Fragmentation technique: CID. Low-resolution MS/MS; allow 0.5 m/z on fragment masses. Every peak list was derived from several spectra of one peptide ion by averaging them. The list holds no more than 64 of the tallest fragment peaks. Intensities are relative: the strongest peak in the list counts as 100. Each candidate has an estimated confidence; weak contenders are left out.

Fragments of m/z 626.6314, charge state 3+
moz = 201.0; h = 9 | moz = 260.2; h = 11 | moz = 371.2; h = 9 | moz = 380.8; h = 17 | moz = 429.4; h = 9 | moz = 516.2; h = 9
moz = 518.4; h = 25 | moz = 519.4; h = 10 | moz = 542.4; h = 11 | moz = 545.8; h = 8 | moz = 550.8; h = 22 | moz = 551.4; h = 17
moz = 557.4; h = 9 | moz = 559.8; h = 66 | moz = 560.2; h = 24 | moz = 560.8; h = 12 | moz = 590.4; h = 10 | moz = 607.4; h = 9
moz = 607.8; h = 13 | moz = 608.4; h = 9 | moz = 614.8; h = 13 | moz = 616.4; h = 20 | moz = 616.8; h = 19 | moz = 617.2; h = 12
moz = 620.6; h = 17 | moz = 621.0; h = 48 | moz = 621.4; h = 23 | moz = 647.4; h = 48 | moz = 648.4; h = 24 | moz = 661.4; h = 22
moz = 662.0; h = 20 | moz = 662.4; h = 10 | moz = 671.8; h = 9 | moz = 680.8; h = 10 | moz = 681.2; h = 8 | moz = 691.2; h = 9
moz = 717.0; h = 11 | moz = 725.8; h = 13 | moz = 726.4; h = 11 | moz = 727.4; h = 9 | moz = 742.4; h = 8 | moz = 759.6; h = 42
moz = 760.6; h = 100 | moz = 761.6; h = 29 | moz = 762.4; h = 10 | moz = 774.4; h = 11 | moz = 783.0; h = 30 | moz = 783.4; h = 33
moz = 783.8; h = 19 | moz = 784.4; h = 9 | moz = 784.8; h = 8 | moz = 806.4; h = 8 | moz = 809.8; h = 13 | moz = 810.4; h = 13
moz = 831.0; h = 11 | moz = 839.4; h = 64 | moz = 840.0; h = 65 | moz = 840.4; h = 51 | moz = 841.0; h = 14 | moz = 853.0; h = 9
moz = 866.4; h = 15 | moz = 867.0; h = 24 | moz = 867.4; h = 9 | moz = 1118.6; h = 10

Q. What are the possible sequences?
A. AELNEGKC[Carbamidomethyl]SELEEELK (99%)

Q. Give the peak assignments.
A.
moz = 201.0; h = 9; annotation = b2 | moz = 260.2; h = 11; annotation = y2 | moz = 371.2; h = 9; annotation = n/a | moz = 380.8; h = 17; annotation = y6^2 | moz = 429.4; h = 9; annotation = n/a | moz = 516.2; h = 9; annotation = n/a
moz = 518.4; h = 25; annotation = y4 | moz = 519.4; h = 10; annotation = y4 13C | moz = 542.4; h = 11; annotation = n/a | moz = 545.8; h = 8; annotation = n/a | moz = 550.8; h = 22; annotation = n/a | moz = 551.4; h = 17; annotation = n/a
moz = 557.4; h = 9; annotation = b5 | moz = 559.8; h = 66; annotation = b10^2 | moz = 560.2; h = 24; annotation = n/a | moz = 560.8; h = 12; annotation = n/a | moz = 590.4; h = 10; annotation = n/a | moz = 607.4; h = 9; annotation = n/a
moz = 607.8; h = 13; annotation = n/a | moz = 608.4; h = 9; annotation = n/a | moz = 614.8; h = 13; annotation = n/a | moz = 616.4; h = 20; annotation = b11^2 | moz = 616.8; h = 19; annotation = n/a | moz = 617.2; h = 12; annotation = n/a
moz = 620.6; h = 17; annotation = n/a | moz = 621.0; h = 48; annotation = precursor-H2O^3 | moz = 621.4; h = 23; annotation = n/a | moz = 647.4; h = 48; annotation = y5 | moz = 648.4; h = 24; annotation = y5 13C | moz = 661.4; h = 22; annotation = y11^2
moz = 662.0; h = 20; annotation = n/a | moz = 662.4; h = 10; annotation = n/a | moz = 671.8; h = 9; annotation = n/a | moz = 680.8; h = 10; annotation = b12^2 | moz = 681.2; h = 8; annotation = n/a | moz = 691.2; h = 9; annotation = n/a
moz = 717.0; h = 11; annotation = n/a | moz = 725.8; h = 13; annotation = y12^2 | moz = 726.4; h = 11; annotation = n/a | moz = 727.4; h = 9; annotation = n/a | moz = 742.4; h = 8; annotation = b7 | moz = 759.6; h = 42; annotation = n/a
moz = 760.6; h = 100; annotation = y6 | moz = 761.6; h = 29; annotation = y6 13C | moz = 762.4; h = 10; annotation = n/a | moz = 774.4; h = 11; annotation = n/a | moz = 783.0; h = 30; annotation = y13^2 | moz = 783.4; h = 33; annotation = n/a
moz = 783.8; h = 19; annotation = n/a | moz = 784.4; h = 9; annotation = n/a | moz = 784.8; h = 8; annotation = n/a | moz = 806.4; h = 8; annotation = n/a | moz = 809.8; h = 13; annotation = b14^2 | moz = 810.4; h = 13; annotation = n/a
moz = 831.0; h = 11; annotation = n/a | moz = 839.4; h = 64; annotation = y14^2 | moz = 840.0; h = 65; annotation = n/a | moz = 840.4; h = 51; annotation = n/a | moz = 841.0; h = 14; annotation = n/a | moz = 853.0; h = 9; annotation = n/a
moz = 866.4; h = 15; annotation = b15^2 | moz = 867.0; h = 24; annotation = n/a | moz = 867.4; h = 9; annotation = n/a | moz = 1118.6; h = 10; annotation = b10

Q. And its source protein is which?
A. Tropomyosin alpha-1 chain (tpma, P13104), residues 183 to 198.

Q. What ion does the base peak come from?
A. The peak at m/z 760.6 belongs to y6, i.e. the last 6 residues (LEEELK), charge 1+.

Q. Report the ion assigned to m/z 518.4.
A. The ion y4 accounts for m/z 518.4: the last 4 residues (EELK), charge 1+.

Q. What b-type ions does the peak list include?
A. b2, b5, b7, b10, b11, b12, b14 and b15.